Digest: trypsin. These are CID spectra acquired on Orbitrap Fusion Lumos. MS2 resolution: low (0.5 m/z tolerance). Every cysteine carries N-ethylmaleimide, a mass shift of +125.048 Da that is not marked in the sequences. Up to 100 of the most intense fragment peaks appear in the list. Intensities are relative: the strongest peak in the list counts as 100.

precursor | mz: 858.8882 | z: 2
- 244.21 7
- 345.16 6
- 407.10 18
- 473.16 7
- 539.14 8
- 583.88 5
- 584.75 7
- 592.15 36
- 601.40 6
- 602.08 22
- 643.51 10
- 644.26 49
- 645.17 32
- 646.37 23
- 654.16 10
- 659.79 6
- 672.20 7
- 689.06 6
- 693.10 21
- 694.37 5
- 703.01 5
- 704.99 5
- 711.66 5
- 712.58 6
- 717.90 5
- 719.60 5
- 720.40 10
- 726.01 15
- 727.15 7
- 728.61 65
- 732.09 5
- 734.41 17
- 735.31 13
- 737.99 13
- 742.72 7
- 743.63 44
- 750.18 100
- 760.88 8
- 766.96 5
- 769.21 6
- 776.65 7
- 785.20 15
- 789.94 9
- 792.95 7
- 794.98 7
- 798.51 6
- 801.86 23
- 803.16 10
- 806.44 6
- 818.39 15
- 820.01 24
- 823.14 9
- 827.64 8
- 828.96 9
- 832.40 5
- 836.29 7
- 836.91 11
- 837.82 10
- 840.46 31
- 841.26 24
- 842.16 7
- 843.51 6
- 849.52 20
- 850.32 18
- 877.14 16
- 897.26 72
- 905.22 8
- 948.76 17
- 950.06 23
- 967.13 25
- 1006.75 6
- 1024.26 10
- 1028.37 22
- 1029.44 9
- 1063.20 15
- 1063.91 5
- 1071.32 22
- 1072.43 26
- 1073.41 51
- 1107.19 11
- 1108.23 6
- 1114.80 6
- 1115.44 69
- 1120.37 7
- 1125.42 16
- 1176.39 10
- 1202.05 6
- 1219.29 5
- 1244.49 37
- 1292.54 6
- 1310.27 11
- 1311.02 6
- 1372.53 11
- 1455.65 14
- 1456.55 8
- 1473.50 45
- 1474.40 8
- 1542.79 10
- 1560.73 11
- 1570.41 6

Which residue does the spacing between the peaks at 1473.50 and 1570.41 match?
Peak-to-peak difference 96.91; matches proline (P), residue mass 97.05.

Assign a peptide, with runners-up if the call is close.
MVNQESMFGTGQYPK
ID confidence: 99%

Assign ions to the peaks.
y3 (407.10), b4 (473.16), y5 (592.15), b5 (602.08), b6-NH3 (672.20), b6 (689.06), y6 (693.10), y13²⁺ (743.63), y7 (750.18), b7-NH3 (803.16), y8 (897.26), b8 (967.13), b9 (1024.26), y9 (1028.37), y9 M+1 (1029.44), y10 (1115.44), b10 (1125.42), y11 (1244.49), b12 (1310.27), y12 (1372.53), b13 (1473.50), b13 M+1 (1474.40), b14 (1570.41)

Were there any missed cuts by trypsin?
The peptide contains none.

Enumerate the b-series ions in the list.
b4, b5, b6, b8, b9, b10, b12, b13 and b14.

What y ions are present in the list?
y3, y5, y6, y7, y8, y9, y10, y11, y12 and y13.